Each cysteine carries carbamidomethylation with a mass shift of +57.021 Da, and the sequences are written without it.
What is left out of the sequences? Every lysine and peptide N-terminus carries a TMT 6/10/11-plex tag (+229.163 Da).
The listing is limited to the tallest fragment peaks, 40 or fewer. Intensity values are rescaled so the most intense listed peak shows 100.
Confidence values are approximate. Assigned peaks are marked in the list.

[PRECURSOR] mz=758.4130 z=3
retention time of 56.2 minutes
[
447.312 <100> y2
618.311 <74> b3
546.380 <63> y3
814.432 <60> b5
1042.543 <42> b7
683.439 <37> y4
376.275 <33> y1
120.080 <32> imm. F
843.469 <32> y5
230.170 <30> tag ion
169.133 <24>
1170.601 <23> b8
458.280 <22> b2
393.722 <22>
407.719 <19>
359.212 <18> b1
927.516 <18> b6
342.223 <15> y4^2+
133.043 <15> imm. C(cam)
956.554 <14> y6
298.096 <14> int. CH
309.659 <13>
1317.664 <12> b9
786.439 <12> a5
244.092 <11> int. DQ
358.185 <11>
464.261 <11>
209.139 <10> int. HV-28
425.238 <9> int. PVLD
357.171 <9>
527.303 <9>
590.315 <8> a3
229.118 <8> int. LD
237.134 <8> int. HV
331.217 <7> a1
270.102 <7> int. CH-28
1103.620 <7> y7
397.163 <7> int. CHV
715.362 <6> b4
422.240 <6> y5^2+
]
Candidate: EVCPVLDQFLCHVAK, 0.99
Mods: only the fixed ones; Calculated monoisotopic mass: 2272.2114 Da; Precursor error: +2.5 ppm; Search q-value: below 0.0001; From protein: Serine/threonine-protein phosphatase 4 regulatory subunit 2 (PPP4R2, Q9NY27); Residues: 20-34; Species: Homo sapiens

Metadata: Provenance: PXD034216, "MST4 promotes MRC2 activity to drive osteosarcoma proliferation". The sample under study is from Homo sapiens. Sample details: strain: SaOS-2; material: osteosarcoma cells; tmt mix: MST4 overexpression and empty vector control, three replicates each. The protease used was trypsin. The mass spectrometer used was Orbitrap Fusion, with HCD as the fragmentation method.